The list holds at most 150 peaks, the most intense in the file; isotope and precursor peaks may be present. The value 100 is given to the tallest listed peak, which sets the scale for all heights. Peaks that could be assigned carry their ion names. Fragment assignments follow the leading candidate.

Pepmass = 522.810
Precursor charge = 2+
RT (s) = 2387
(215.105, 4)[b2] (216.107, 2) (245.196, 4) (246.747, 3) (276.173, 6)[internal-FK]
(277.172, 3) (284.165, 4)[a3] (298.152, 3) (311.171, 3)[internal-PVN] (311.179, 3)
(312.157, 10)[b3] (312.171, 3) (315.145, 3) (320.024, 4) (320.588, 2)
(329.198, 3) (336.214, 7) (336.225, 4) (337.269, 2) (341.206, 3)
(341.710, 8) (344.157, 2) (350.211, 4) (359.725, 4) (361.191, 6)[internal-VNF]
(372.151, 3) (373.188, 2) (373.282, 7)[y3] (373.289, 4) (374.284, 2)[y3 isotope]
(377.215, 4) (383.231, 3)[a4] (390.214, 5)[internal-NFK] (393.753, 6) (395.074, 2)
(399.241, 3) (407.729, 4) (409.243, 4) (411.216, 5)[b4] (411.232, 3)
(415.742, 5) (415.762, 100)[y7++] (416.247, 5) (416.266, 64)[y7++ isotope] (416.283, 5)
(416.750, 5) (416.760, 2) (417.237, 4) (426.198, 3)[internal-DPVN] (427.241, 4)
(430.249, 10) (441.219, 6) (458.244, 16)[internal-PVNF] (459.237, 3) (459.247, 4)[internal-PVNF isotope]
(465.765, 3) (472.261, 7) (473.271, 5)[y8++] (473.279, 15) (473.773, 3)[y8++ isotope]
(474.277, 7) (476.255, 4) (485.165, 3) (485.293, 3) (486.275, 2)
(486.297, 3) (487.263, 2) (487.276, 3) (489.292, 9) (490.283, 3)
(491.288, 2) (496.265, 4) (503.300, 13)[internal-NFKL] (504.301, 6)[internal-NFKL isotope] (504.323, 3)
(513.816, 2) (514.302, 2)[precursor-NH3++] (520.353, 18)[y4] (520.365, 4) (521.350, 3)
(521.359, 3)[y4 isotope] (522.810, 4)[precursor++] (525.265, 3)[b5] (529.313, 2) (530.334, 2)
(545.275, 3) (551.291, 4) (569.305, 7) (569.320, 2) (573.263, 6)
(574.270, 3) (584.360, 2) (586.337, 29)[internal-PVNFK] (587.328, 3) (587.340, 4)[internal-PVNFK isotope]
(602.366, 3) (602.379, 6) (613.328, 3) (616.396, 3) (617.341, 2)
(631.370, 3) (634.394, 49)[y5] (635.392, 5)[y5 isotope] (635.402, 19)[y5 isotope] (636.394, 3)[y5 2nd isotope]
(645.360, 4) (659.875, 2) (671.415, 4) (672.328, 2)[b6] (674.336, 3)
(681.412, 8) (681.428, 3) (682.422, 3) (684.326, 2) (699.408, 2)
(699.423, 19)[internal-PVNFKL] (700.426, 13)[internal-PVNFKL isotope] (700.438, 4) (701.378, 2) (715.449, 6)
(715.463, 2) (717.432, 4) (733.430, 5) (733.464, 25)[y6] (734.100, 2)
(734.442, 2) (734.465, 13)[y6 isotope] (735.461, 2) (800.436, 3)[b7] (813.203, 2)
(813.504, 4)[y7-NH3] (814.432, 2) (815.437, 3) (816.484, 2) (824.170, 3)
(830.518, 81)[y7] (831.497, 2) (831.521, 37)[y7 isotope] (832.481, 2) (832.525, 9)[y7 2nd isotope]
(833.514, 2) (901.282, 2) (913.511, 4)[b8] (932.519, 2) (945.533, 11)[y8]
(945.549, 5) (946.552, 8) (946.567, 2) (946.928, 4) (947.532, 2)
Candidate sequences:
1) VDPVNFKLL (prob. 99%)
Modifications: none
Chemical formula: C50H81N11O13
Explained intensity: 62%
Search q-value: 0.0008

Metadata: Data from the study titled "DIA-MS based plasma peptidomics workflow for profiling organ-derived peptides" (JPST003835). Source organism: Mus musculus. Sample details: material: liver; extract: endogenous peptide extract. No enzymatic digestion preceded the measurement of these peptides. Data acquired on timsTOF HT.